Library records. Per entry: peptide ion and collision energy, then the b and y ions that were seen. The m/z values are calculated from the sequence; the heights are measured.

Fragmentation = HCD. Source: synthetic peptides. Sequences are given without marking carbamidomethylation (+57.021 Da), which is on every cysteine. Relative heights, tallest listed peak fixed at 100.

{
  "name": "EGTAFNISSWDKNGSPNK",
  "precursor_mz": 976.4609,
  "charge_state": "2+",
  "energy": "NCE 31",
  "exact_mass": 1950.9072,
  "peakList": [[147.113,4,"y1"],[261.156,16,"y2"],[288.119,21,"b3"],[358.208,82,"y3"],[359.156,16,"b4"],[445.241,13,"y4"],[502.262,16,"y5"],[506.225,9,"b5"],[616.305,21,"y6"],[620.267,12,"b6"],[723.852,12,"y13²⁺"],[733.352,19,"b7"],[744.400,31,"y7"],[797.386,18,"y14²⁺"],[820.384,3,"b8"],[832.905,12,"y15²⁺"],[859.427,19,"y8"],[883.429,5,"y16²⁺"],[911.940,8,"y17²⁺"],[1045.506,16,"y9"],[1132.538,30,"y10"],[1219.570,100,"y11"],[1332.654,22,"y12"],[1446.697,21,"y13"],[1593.766,3,"y14"]]
}

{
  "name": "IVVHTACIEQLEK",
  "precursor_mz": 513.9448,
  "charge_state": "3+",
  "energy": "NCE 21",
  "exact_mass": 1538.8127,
  "peakList": [[147.113,3,"y1"],[213.160,20,"b2"],[275.671,1,"b5²⁺"],[276.155,2,"y2"],[311.190,3,"b6²⁺"],[323.674,1,"y5²⁺"],[380.216,3,"y6²⁺"],[389.239,3,"y3"],[391.205,10,"b7²⁺"],[447.747,3,"b8²⁺"],[460.231,4,"y7²⁺"],[512.268,3,"b9²⁺"],[517.298,8,"y4"],[576.298,3,"b10²⁺"],[614.803,7,"y10²⁺"],[621.372,3,"b6"],[632.840,1,"b11²⁺"],[646.341,20,"y5"],[664.337,100,"y11²⁺"],[697.361,1,"b12²⁺"],[713.872,51,"y12²⁺"],[759.425,9,"y6"],[781.403,10,"b7"],[894.487,3,"b8"],[919.455,5,"y7"],[990.492,1,"y8"],[1091.540,3,"y9"]]
}

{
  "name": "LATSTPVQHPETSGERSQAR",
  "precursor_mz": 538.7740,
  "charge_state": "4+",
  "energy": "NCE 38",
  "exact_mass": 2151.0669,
  "peakList": [[175.119,18,"y1"],[185.128,19,"b2"],[286.176,2,"b3"],[309.178,1,"y5²⁺"],[406.534,6,"y11³⁺"],[445.726,1,"y8²⁺"],[452.220,7,"y12³⁺"],[461.247,2,"y4"],[494.906,1,"y13³⁺"],[496.249,12,"y9²⁺"],[527.929,1,"y14³⁺"],[560.280,23,"y15³⁺"],[560.771,6,"y10²⁺"],[593.963,4,"y16³⁺"],[609.297,100,"y11²⁺"],[677.827,44,"y12²⁺"],[741.856,31,"y13²⁺"],[791.390,15,"y14²⁺"],[839.916,45,"y15²⁺"],[890.444,5,"y8"],[933.956,3,"y17²⁺"],[1217.587,3,"y11"]]
}

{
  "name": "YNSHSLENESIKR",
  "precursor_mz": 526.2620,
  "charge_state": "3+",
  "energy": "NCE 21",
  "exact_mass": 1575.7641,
  "peakList": [[175.119,4,"y1"],[252.169,11,"y4²⁺"],[278.114,25,"b2"],[303.214,4,"y2"],[316.690,4,"y5²⁺"],[365.146,5,"b3"],[373.711,19,"y6²⁺"],[416.185,5,"b7²⁺"],[416.298,5,"y3"],[438.233,6,"y7²⁺"],[473.207,3,"b8²⁺"],[494.775,5,"y8²⁺"],[502.204,5,"b4"],[503.330,19,"y4"],[537.728,13,"b9²⁺"],[538.291,29,"y9²⁺"],[581.244,4,"b10²⁺"],[589.237,2,"b5"],[606.820,33,"y10²⁺"],[632.373,5,"y5"],[650.336,100,"y11²⁺"],[702.321,3,"b6"],[707.358,20,"y12²⁺"],[746.416,4,"y6"],[831.363,7,"b7"],[945.406,3,"b8"],[1074.449,3,"b9"]]
}

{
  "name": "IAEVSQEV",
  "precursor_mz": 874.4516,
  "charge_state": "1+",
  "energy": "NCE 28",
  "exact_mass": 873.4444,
  "peakList": [[118.086,8,"y1"],[185.128,29,"b2"],[247.129,16,"y2"],[314.171,100,"b3"],[375.187,19,"y3"],[413.239,39,"b4"],[462.219,28,"y4"],[500.271,16,"b5"],[561.288,11,"y5"],[628.330,22,"b6"],[690.330,5,"y6"],[757.373,38,"b7"]]
}

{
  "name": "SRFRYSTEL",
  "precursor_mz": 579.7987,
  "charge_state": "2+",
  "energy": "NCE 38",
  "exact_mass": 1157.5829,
  "peakList": [[132.102,68,"y1"],[244.140,41,"b2"],[261.145,5,"y2"],[274.159,56,"b4²⁺"],[355.690,8,"b5²⁺"],[391.209,7,"b3"],[399.206,11,"b6²⁺"],[449.224,7,"y4"],[449.730,23,"b7²⁺"],[514.251,100,"b8²⁺"],[768.389,8,"y6"],[898.453,11,"b7"],[915.457,64,"y7"]]
}